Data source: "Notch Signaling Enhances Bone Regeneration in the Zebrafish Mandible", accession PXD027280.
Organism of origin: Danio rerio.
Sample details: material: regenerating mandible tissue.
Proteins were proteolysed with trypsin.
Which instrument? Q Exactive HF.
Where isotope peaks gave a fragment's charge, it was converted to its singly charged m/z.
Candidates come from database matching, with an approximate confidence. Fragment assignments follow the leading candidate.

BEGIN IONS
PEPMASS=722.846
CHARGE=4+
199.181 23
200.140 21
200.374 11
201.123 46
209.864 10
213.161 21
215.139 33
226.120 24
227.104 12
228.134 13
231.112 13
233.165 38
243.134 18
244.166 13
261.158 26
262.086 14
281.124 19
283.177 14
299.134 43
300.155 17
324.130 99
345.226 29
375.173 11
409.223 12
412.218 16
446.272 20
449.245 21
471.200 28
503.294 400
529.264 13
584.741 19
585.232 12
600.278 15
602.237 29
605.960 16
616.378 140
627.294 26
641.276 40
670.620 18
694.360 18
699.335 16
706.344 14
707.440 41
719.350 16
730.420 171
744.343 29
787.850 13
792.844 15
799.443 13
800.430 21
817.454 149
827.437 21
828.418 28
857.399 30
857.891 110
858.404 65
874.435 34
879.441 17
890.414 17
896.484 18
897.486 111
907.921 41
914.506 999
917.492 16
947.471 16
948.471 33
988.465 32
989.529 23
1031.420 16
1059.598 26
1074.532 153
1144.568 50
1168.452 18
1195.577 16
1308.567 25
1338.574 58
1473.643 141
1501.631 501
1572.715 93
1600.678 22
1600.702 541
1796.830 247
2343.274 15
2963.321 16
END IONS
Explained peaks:
* 345.226 = y3
* 446.272 = y4
* 503.294 = y5
* 616.378 = y6
* 730.420 = y7
* 817.454 = y8
* 409.223 = y8++
* 914.506 = y9
* 1074.532 = y10
* 694.360 = y13++
* 324.130 = b3
* 471.200 = b4
* 602.237 = b5
* 1031.420 = b8
* 1168.452 = b9
* 584.741 = b9++
* 641.276 = b10++
* 1338.574 = b11
* 1501.631 = b12
* 1600.702 = b13
* 857.399 = b14++
* 907.921 = b15++
* 799.443 = y8-H2O
* 800.430 = y8-NH3
* 896.484 = y9-H2O
* 897.486 = y9-NH3
* 449.245 = y9-NH3++
* 529.264 = y10-NH3++
* 1796.830 = b15-H2O
* 1473.643 = a12
* 1572.715 = a13
* 200.140 = int(NL-CO)
* 213.161 = int(VL)
* 215.139 = int(LT)
* 228.134 = int(NL)
* 262.086 = int(TC[+57.0215])
* 281.124 = int(PSN-H2O)
* 299.134 = int(PSN)
* 375.173 = int(LTC[+57.0215])
* 412.218 = int(PSNL)
Candidate peptides:
1) GHEFMWNEHLGYVLTC[+57.0215]PSNLGTGLR - 99%
Mods: carbamidomethylation on C16
Formula: C128H190N36O37S2
Share of listed intensity explained: 80%
Bonds covered: 18 of 24
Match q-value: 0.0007
Protein's organism: Danio rerio
Residues the ladder does not order: G1-E3, W6-E8, G23-R25